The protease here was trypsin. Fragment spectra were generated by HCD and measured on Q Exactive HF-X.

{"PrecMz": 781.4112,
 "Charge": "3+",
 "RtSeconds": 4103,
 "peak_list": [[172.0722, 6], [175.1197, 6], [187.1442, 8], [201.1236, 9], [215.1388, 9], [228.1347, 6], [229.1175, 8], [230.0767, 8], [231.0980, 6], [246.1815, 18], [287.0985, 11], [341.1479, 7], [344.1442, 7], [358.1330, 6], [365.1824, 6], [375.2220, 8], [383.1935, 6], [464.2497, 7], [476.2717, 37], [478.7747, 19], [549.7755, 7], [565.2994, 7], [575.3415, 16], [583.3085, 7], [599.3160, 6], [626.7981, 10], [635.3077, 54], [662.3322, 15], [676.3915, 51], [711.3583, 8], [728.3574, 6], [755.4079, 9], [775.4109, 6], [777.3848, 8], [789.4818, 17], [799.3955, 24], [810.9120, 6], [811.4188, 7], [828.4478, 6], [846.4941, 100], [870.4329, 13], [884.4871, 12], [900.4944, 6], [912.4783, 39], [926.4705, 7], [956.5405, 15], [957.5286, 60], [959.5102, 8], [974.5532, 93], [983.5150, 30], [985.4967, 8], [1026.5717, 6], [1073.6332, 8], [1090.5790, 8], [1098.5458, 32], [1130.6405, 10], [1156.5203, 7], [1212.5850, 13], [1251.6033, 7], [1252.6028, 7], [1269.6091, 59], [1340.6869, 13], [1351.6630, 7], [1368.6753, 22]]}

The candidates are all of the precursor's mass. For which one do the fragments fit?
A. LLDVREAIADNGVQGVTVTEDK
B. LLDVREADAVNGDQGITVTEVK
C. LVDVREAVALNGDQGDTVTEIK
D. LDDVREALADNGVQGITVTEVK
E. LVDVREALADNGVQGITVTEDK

Answer D: LDDVREALADNGVQGITVTEVK. Number of matched b and y ions: 1 for A, 13 for B, 1 for C, 22 for D and 1 for E.

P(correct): 99%
Marked peaks:
846.4941 y8
974.5532 y9
957.5286 y9-NH3
1269.6091 b12
635.3077 b12++
676.3915 y6
912.4783 b8
476.2717 y4
1098.5458 b10
983.5150 b9
799.3955 b7
1368.6753 b13
478.7747 y9-H2O++
246.1815 y2
575.3415 y5
956.5405 y9-H2O
1340.6869 a13
1212.5850 b11
884.4871 a8
287.0985 internal-DNG
626.7981 b12-NH3++
1130.6405 y11
201.1236 a2
215.1388 internal-IT
187.1442 internal-IT-CO
777.3848 b15++
375.2220 y3
230.0767 internal-DN
229.1175 b2
1252.6028 b12-H2O 13C
549.7755 b10++
1251.6033 b12-H2O
344.1442 b3
358.1330 internal-ADNG
728.3574 b6
228.1347 internal-VQ
775.4109 p-H2O+++
231.0980 internal-TE
599.3160 b5
172.0722 internal-NG